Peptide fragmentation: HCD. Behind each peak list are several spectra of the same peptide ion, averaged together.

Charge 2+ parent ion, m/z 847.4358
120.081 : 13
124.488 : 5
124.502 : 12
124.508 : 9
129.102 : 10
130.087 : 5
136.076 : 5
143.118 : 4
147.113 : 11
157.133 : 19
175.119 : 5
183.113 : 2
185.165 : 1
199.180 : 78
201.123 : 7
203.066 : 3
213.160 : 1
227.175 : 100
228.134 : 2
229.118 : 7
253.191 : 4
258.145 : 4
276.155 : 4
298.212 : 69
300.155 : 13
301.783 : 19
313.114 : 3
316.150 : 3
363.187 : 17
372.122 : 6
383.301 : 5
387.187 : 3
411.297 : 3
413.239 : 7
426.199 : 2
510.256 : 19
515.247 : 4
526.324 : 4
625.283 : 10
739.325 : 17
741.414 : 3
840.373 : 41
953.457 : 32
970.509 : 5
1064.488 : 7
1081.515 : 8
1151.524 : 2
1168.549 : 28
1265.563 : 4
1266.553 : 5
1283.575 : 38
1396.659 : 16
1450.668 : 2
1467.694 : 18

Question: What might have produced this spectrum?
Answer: LLALDSQLTNDFSEK (prob. 99%)

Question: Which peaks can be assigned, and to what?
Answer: 120.081 [imm F], 129.102 [y1-H2O+], 130.087 [y1-NH3+], 147.113 [y1+], 199.180 [a2+], 201.123 [int. LD-CO], 203.066 [int. DS], 227.175 [b2+], 229.118 [int. LD], 258.145 [y2-H2O+], 276.155 [y2+], 298.212 [b3+], 300.155 [int. ALD], 316.150 [int. LDS], 363.187 [y3+], 383.301 [a4+], 387.187 [int. ALDS], 411.297 [b4+], 413.239 [int. LALD], 510.256 [y4+], 526.324 [b5+], 625.283 [y5+], 739.325 [y6+], 741.414 [b7+], 840.373 [y7+], 953.457 [y8+], 1064.488 [y9-NH3+], 1081.515 [y9+], 1151.524 [y10-NH3+], 1168.549 [y10+], 1265.563 [y11-H2O+], 1266.553 [y11-NH3+], 1283.575 [y11+], 1396.659 [y12+], 1450.668 [y13-NH3+], 1467.694 [y13+]

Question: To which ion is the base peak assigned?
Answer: m/z: 227.175 | Ion: b2+ | Description: the first 2 residues (LL), charge 1+

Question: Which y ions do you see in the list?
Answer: y1, y2, y3, y4, y5, y6, y7, y8, y9, y10, y11, y12 and y13.